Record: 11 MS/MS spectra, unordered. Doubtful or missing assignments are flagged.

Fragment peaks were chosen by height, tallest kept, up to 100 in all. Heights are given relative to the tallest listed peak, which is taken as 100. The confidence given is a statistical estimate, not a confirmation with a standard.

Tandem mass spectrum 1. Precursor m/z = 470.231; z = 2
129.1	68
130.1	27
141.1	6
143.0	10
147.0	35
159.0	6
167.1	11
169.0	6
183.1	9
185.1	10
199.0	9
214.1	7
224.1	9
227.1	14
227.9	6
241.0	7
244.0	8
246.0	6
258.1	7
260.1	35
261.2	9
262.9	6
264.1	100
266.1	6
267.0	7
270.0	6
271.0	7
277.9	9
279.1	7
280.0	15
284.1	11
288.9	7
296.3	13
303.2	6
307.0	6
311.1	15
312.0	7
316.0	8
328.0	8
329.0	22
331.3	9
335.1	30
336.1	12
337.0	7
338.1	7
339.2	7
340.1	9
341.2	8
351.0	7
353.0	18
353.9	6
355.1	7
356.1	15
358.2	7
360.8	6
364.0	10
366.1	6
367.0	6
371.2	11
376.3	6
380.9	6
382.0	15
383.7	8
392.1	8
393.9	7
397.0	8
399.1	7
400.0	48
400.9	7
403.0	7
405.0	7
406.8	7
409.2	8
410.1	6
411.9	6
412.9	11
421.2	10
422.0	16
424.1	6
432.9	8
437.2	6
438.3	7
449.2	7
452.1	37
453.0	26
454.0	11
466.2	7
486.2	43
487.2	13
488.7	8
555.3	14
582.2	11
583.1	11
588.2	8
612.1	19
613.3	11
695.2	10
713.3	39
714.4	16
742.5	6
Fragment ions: 147.0 is y1; 260.1 is y2; 486.2 is y4; 129.1 is y1-H2O; 371.2 is y3-H2O; 555.3 is y5-H3PO4; 713.3 is y7-H3PO4; 356.1 is b4-H3PO4; 582.2 is b6-H3PO4; 695.2 is b7-H3PO4; 421.2 is prec-H3PO4^2; 487.2 is y4 M+1; 714.4 is y7-H3PO4 M+1
Peptide matches:
1. KTGS[Phospho]PEIK	uncertain, 55%
2. KT[Phospho]GSPEIK	uncertain, 40%
Same sequence; the site is what is uncertain.
Organism: Mus musculus

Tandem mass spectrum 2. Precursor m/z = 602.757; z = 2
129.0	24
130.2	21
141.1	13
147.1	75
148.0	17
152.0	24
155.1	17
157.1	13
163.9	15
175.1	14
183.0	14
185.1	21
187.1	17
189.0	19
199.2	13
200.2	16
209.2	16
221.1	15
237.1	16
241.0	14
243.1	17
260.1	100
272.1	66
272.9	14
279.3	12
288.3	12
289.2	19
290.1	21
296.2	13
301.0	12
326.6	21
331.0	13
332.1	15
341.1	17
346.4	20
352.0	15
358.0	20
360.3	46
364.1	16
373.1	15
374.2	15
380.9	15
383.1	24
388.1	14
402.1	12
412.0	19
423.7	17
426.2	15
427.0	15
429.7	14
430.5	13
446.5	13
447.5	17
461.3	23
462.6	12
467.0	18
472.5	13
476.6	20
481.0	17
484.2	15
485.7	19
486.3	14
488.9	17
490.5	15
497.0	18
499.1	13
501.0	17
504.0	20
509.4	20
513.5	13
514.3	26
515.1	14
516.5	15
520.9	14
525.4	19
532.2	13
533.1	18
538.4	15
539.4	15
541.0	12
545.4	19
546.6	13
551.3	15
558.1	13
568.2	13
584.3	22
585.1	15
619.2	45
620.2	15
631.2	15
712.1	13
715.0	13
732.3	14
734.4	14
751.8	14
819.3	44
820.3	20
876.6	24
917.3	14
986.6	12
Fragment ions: 147.1 is y1; 260.1 is y2; 373.1 is y3; 819.3 is y8; 129.0 is y1-H2O; 402.1 is b5-H3PO4; 358.0 is a3; 820.3 is y8 M+1
Peptide matches:
1. FAS[Phospho]GGCDNLIK	secure, 99%
Formula: C48H78N13O19PS; Organism: Mus musculus

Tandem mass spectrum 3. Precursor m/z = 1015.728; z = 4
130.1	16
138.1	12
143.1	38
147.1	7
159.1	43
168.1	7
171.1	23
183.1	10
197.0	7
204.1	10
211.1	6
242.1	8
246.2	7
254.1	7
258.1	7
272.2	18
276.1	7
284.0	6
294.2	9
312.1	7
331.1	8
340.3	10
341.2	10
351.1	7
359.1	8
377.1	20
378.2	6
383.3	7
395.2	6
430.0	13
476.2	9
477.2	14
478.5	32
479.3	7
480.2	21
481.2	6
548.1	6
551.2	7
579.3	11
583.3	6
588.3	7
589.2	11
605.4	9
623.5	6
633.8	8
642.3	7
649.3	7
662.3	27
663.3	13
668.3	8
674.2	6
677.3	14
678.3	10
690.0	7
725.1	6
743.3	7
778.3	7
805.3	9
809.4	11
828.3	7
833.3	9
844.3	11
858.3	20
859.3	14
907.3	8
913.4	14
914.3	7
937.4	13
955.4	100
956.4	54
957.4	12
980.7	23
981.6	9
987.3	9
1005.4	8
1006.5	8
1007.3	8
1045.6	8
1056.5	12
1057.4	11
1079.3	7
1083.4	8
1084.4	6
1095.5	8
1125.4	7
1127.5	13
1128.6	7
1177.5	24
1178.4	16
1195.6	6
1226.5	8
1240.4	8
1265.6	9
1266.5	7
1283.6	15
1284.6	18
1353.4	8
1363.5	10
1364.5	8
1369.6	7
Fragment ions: 147.1 is y1; 276.1 is y2; 377.1 is y3; 476.2 is y4; 605.4 is y5; 662.3 is y6; 858.3 is y8; 955.4 is y9; 478.5 is y9^2; 1056.5 is y10; 1127.5 is y11; 1283.6 is y13; 980.7 is y19^2; 1095.5 is y21^2; 171.1 is b2; 272.2 is b3; 359.1 is b4; 844.3 is b8; 258.1 is y2-H2O; 588.3 is y5-NH3; 743.3 is y7-H2O; 1265.6 is y13-H2O; 254.1 is b3-H2O; 913.4 is b9-H3PO4; 1177.5 is b11-H2O; 1363.5 is b12-H2O; 143.1 is a2; 331.1 is a4; 937.4 is y9-H2O or b18-H3PO4^2; 159.1 is immonium W; 378.2 is y3 M+1; 663.3 is y6 M+1; 914.3 is b9-H3PO4 M+1; 956.4 is y9 M+1; 1128.6 is y11 M+1; 1266.5 is y13-H2O M+1
Peptide matches:
1. AVTSAEERS[Phospho]PSWISASMTEPLEHAEGVATPPVGEVTEK	favoured, 80%

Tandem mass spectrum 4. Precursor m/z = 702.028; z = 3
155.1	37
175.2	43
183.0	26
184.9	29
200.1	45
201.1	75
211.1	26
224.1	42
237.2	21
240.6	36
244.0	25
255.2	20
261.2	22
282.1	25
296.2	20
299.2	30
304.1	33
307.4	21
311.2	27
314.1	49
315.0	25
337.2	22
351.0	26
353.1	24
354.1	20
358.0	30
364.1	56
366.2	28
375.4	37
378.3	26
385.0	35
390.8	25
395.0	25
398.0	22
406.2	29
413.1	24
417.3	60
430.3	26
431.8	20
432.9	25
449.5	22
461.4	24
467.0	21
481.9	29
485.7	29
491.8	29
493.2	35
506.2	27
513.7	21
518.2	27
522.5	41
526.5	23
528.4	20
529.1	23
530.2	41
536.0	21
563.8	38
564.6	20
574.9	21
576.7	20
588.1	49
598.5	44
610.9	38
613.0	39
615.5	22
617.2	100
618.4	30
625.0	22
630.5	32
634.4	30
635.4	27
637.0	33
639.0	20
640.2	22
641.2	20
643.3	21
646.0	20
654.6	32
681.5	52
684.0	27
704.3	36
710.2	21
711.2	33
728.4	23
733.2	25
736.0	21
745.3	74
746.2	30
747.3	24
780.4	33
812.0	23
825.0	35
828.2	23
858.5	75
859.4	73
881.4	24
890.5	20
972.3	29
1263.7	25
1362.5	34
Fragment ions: 175.2 is y1; 304.1 is y2; 417.3 is y3; 530.2 is y4; 617.2 is y5; 745.3 is y6; 858.5 is y7; 201.1 is b2; 314.1 is b3; 413.1 is b4; 728.4 is y6-NH3; 183.0 is b2-H2O; 296.2 is b3-H2O; 881.4 is b9-H3PO4; 518.2 is b11-H3PO4^2; 574.9 is b12-H3PO4^2; 746.2 is y6 M+1
Peptide matches:
1. EALVSQPSS[Phospho]PGLLQSLLER	favoured, 65%
2. EALVSQPS[Phospho]SPGLLQSLLER	outside chance, 25%
3. EALVS[Phospho]QPSSPGLLQSLLER	outside chance, 5%
Same sequence; the site is what is uncertain.
Organism: Mus musculus

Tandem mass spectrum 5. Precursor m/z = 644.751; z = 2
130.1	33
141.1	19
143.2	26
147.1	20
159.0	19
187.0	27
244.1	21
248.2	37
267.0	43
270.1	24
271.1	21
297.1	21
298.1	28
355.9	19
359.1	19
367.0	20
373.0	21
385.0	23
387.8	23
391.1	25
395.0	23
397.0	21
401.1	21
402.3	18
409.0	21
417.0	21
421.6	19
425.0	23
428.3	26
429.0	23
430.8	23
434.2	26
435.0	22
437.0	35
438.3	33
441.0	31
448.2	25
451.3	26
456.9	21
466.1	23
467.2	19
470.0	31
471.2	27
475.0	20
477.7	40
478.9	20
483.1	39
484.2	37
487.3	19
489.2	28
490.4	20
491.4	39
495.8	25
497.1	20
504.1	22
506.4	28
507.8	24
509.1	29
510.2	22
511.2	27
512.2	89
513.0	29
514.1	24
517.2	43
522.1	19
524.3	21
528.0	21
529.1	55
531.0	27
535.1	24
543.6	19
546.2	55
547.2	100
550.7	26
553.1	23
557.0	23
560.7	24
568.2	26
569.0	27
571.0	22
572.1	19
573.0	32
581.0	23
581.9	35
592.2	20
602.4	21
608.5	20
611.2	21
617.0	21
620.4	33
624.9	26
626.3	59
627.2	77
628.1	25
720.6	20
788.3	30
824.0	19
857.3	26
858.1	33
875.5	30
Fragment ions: nothing assigned
Peptide matches: no confident match

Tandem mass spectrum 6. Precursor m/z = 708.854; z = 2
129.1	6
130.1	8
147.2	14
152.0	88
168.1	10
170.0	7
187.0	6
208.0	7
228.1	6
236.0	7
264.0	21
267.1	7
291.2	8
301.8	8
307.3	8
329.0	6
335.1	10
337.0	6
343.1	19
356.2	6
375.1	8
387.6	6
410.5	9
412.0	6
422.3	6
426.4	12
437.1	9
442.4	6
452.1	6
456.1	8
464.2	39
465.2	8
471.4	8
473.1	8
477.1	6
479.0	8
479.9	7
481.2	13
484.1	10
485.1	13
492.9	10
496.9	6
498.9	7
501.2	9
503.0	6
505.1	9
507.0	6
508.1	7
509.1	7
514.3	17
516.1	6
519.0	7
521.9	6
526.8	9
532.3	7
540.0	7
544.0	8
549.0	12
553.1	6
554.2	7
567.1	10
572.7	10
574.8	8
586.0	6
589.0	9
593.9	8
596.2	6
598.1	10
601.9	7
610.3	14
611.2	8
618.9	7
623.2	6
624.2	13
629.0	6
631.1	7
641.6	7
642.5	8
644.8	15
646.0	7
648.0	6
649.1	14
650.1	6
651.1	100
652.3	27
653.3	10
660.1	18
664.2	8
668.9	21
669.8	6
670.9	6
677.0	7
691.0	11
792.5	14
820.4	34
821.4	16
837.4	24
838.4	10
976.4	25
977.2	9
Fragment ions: 147.2 is y1; 343.1 is y3; 356.2 is b3; 484.1 is b4; 820.4 is b8; 130.1 is y1-NH3; 976.4 is b10-H3PO4; 660.1 is prec-H3PO4^2; 821.4 is b8 M+1; 977.2 is b10-H3PO4 M+1
Peptide matches:
1. RAQQPAPASS[Phospho]PVK	favoured, 80%
2. RAQQPAPAS[Phospho]SPVK	outside chance, 15%
Same sequence; the site is what is uncertain.
Organism: Mus musculus

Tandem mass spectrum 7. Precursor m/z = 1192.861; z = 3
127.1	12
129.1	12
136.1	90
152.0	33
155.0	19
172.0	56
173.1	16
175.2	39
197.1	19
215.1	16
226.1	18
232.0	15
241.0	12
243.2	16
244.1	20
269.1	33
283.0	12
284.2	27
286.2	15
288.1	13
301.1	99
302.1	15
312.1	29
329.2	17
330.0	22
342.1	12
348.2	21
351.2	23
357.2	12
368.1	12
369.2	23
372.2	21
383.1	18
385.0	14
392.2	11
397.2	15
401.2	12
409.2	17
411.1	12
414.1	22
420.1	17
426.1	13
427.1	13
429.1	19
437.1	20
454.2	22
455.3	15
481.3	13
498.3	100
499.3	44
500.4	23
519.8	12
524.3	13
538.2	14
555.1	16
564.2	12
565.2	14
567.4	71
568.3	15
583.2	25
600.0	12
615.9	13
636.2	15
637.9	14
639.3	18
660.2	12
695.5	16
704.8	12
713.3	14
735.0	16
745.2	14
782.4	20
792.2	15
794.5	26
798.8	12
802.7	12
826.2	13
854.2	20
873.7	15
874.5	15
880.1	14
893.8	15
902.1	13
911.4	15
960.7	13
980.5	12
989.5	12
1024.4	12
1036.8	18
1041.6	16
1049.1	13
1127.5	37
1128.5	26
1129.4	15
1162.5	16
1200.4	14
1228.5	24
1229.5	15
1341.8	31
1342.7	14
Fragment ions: nothing assigned
Peptide matches: unknown

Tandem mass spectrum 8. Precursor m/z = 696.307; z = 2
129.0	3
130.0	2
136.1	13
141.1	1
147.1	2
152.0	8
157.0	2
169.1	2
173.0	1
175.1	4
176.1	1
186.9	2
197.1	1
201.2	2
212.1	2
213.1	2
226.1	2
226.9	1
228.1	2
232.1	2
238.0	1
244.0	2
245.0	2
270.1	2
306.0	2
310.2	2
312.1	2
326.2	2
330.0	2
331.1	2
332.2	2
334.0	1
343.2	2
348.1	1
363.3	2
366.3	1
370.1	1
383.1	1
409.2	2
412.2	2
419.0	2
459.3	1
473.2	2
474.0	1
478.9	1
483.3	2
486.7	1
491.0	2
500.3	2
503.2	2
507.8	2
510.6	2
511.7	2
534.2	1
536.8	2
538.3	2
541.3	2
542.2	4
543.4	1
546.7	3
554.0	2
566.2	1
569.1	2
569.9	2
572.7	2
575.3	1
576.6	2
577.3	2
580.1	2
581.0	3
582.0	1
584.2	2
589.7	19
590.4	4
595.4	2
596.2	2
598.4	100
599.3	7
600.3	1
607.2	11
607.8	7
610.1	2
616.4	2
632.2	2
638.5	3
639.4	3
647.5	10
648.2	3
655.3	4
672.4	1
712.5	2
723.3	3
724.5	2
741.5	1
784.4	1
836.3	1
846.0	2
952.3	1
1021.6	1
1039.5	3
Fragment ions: nothing assigned
Peptide matches: no reliable match

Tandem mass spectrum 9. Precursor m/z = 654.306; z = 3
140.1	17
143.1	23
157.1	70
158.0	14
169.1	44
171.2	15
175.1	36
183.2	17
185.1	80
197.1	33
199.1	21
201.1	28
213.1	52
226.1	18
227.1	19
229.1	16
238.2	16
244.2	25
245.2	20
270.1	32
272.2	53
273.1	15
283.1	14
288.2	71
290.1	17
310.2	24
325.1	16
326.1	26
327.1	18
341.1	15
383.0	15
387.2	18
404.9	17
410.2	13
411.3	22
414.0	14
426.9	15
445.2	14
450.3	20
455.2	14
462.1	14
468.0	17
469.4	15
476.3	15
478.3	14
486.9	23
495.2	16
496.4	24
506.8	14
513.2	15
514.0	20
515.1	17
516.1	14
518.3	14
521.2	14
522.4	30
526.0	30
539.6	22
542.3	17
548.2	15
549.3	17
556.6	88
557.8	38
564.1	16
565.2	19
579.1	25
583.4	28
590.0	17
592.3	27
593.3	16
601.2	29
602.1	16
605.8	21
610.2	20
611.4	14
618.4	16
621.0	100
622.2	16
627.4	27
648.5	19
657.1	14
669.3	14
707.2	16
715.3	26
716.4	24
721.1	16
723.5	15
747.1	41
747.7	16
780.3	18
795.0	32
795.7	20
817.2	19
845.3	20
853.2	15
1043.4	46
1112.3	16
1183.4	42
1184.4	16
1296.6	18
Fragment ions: 175.1 is y1; 290.1 is y2; 601.2 is y5; 845.3 is y7; 1043.4 is y9; 522.4 is y9^2; 605.8 is y10^2; 795.7 is y14^2; 213.1 is b2; 270.1 is b3; 157.1 is y1-H2O; 556.6 is y10-H3PO4^2; 1183.4 is y11-H3PO4; 450.3 is b5-H2O; 549.3 is b6-H2O; 185.1 is a2; 747.1 is y14-H3PO4^2 or y13^2; 1184.4 is y11-H3PO4 M+1
Peptide matches:
1. VLGTPVLAS[Phospho]PTEDSSHDR	secure, 98%
Formula: C79H130N23O33P; Organism: Mus musculus

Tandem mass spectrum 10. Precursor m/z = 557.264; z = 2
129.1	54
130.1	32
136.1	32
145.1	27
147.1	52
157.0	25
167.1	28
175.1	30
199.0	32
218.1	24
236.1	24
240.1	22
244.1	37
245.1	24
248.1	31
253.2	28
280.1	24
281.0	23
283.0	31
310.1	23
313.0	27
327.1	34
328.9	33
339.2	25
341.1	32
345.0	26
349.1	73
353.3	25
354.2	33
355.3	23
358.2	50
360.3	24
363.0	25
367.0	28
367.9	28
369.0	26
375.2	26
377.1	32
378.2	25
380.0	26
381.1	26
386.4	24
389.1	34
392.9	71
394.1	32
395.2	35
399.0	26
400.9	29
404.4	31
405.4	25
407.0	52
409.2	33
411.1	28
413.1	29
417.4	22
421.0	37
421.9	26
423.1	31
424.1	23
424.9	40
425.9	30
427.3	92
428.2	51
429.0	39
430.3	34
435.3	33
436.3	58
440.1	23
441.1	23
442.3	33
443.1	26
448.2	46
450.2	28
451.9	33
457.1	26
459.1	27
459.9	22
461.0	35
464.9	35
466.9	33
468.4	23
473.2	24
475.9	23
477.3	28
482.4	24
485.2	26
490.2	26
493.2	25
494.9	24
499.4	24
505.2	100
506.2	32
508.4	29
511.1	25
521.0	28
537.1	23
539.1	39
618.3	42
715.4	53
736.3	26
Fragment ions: 147.1 is y1; 248.1 is y2; 349.1 is y3; 448.2 is y4; 505.2 is y5; 618.3 is y6; 715.4 is y7; 358.2 is y7^2; 145.1 is b2; 399.0 is b4; 129.1 is y1-H2O; 381.1 is b4-H2O; 508.4 is prec-H3PO4^2; 506.2 is y5 M+1
Peptide matches:
1. GSSS[Phospho]PLGVTTK	favoured, 70%
2. GSS[Phospho]SPLGVTTK	outside chance, 30%
Same sequence; the site is what is uncertain.
Organism: Mus musculus

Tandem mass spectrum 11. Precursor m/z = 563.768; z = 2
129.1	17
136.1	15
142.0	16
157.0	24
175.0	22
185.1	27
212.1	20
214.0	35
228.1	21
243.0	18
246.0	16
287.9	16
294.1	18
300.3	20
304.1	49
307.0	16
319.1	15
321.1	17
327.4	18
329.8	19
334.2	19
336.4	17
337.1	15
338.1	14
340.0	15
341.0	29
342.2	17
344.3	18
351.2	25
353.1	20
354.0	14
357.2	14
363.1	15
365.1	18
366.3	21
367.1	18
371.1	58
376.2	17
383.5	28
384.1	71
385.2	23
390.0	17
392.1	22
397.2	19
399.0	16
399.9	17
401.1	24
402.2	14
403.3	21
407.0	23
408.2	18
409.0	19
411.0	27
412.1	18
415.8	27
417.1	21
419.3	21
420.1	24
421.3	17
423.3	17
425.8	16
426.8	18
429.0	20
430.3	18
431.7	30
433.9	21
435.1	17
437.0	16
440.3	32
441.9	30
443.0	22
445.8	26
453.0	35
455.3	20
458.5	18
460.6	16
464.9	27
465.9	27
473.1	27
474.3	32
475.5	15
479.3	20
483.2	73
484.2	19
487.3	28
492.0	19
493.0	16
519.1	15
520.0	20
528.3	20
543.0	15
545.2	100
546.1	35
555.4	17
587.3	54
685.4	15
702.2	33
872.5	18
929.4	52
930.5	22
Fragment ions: 175.0 is y1; 371.1 is y3; 685.4 is y5; 157.0 is b2; 214.0 is b3; 353.1 is y3-H2O; 440.3 is y4-H3PO4; 587.3 is y5-H3PO4; 702.2 is y6-H3PO4; 872.5 is y8-H3PO4; 929.4 is y9-H3PO4; 129.1 is a2; 930.5 is y9-H3PO4 M+1
Peptide matches:
1. VGGLDFS[Phospho]PVR	secure, 99%
Formula: C47H76N13O17P; Organism: Mus musculus

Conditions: The biological material was derived from Mus musculus. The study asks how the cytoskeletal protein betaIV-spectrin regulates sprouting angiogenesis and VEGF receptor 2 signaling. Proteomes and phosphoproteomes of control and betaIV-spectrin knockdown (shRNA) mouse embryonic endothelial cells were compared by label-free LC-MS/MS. The data come from Orbitrap Fusion Lumos. Low-resolution MS/MS; allow 0.5 m/z on fragment masses.